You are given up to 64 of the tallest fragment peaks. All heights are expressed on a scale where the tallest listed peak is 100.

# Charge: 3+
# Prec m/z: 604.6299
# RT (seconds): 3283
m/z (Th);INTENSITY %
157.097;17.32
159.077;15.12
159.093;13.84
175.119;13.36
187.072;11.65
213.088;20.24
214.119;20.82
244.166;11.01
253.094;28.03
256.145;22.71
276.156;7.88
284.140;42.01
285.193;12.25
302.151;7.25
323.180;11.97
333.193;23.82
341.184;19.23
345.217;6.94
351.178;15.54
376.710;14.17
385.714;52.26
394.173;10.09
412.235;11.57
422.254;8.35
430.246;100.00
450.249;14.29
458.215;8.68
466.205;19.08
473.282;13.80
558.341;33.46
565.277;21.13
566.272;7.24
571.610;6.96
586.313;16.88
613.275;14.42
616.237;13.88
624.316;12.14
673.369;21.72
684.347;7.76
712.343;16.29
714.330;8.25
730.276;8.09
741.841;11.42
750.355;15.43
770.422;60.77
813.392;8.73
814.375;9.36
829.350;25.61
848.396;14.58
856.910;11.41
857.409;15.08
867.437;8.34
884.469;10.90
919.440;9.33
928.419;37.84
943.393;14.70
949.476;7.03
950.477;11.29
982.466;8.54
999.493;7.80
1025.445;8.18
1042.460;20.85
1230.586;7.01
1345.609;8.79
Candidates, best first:
1) VGGVHDFTDNPDKPWK [99%]
Chemical formula: C82H118N22O25
Theoretical neutral mass: 1810.8638 Da
Mass error: +2.2 ppm
Measured neutral mass: 1810.868 Da
Order not fixed by the main ion series: W15-K16
Marked peaks:
157.097 b2
159.093 W immonium
213.088 internal PD
214.119 b3
253.094 internal HD
256.145 internal PW-CO
284.140 internal PW
333.193 y2
341.184 internal PDK
351.178 internal GGVH
376.710 y6-H2O++
385.714 y6++
412.235 y3-H2O
422.254 a5
430.246 y3
450.249 b5
558.341 y4
565.277 b6
571.610 y15+++
624.316 internal PDKPW
673.369 y5
684.347 a7
712.343 b7
741.841 y12-NH3++
750.355 y12++
770.422 y6
813.392 b8
848.396 y15-NH3++
856.910 y15++
857.409 y15++ iso1
867.437 y7-NH3
884.469 y7
928.419 b9
982.466 y8-NH3
999.493 y8
1025.445 b10-NH3
1042.460 b10
1230.586 y10-NH3
1345.609 y11-NH3

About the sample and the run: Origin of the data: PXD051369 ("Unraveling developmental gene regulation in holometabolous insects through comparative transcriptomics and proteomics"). The material is from Bombyx mori. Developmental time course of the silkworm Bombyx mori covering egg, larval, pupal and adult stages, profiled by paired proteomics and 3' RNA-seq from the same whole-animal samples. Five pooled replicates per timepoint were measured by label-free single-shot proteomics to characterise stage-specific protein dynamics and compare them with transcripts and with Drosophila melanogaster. Sample conditions: material: whole animal; time: pupa, day 3 post-pupation; stage: pupa. The protein sample was treated with trypsin for digestion. Measured on Orbitrap Exploris 480 (HCD).